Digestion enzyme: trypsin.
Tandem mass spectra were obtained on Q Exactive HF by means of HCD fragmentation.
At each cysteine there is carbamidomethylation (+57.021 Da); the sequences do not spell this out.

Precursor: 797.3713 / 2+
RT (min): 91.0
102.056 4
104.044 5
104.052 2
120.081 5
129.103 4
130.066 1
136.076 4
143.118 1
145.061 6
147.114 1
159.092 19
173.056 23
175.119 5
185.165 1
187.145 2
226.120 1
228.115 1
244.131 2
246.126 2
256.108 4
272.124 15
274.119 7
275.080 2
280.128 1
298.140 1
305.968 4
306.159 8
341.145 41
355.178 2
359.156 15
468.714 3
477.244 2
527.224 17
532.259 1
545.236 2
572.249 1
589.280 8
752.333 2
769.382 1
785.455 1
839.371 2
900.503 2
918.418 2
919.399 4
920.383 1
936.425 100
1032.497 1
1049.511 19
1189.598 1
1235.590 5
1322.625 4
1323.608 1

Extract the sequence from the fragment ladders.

The neutral mass calculated from the precursor m/z 797.3713 and charge 2+ is 1592.728 Da.

Take water plus a proton (19.018) as the start and read the y series from the C-terminus:
y1 175.119: +156.101 = R
y2 306.159: +131.040 = M
y4 532.259: +226.100 = a gap, perhaps E + P
y5 589.280: +57.021 = G
y6 752.333: +163.053 = Y
y7 839.371: +87.038 = S
y8 936.425: +97.054 = P
y9 1049.511: +113.086 = L/I
y10 1235.590: +186.079 = W
y11 1322.625: +87.035 = S
Gap from the last y ion to MH+: 271.11 = a gap, perhaps D + R

We read the b series from the N-terminus, starting from a proton (1.007):
b ion 173.056: +172.049 = a gap, perhaps D + G
b ion 272.124: +99.068 = V
b ion 359.156: +87.032 = S
b ion 545.236: +186.080 = W

From these steps alone: [172.049 Da]VSWLPSYG[226.100 Da]MR. Any L could be I.

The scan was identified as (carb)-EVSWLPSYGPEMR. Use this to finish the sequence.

172.049: (carb)-E, 172.048 by calculation
226.100: PE, 226.095 by calculation
Calculated mass 1592.729 Da; observed 1592.728 Da.

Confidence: 90%
Ions assigned:
immonium E: 102.056
immonium M: 104.052
immonium Y: 136.076
a1: 145.061
immonium W: 159.092
b1: 173.056
y1: 175.119
a2: 244.131
internal SW-CO: 246.126
internal SW-H2O: 256.108
b2: 272.124
internal SW: 274.119
y2: 306.159
b3-H2O: 341.145
b3: 359.156
y8^2: 468.714
b4-H2O: 527.224
y4: 532.259
b4: 545.236
y5-NH3: 572.249
y5: 589.280
y6: 752.333
y7: 839.371
y8-H2O: 918.418
y8-NH3: 919.399
y8: 936.425
y9: 1049.511
y10: 1235.590
y11: 1322.625